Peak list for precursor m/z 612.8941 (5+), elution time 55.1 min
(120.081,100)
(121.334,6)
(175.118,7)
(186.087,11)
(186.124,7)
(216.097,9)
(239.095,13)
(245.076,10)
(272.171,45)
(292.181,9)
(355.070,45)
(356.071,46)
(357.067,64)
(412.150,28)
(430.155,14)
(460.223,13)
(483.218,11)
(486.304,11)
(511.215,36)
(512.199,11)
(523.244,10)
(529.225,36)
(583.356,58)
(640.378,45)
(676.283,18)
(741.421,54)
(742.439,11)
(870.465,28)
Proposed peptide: EDANVFASAM(ox)M(ox)HALEVLNSQETGPTLPR
P(correct): 90%
Next best: none
Calculated monoisotopic mass: 3059.4328 Da | Mass error: +0.4 ppm | Bond coverage: 10 of 27 | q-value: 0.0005 | Protein: Protein enabled homolog (ENAH, Q8N8S7) | Protein's organism: Homo sapiens | Observed mass: 3059.434 Da | Order not fixed by the main ion series: E1-D2, A3-N4, F6-Q20, T25-L26
Assignments:
  175.118 y1
  272.171 y2
  486.304 y4
  583.356 y5
  292.181 y5²⁺
  640.378 y6
  741.421 y7
  870.465 y8
  245.076 b2
  430.155 b4
  529.225 b5
  412.150 b4-H2O
  511.215 b5-H2O
  512.199 b5-NH3
  186.087 int(AN)
  216.097 int(SQ)
  120.081 imm. F

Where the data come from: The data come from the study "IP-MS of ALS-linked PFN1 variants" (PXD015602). Organism(s): Homo sapiens. Enzyme used for proteolysis: trypsin. Spectra were recorded on Q Exactive using HCD fragmentation.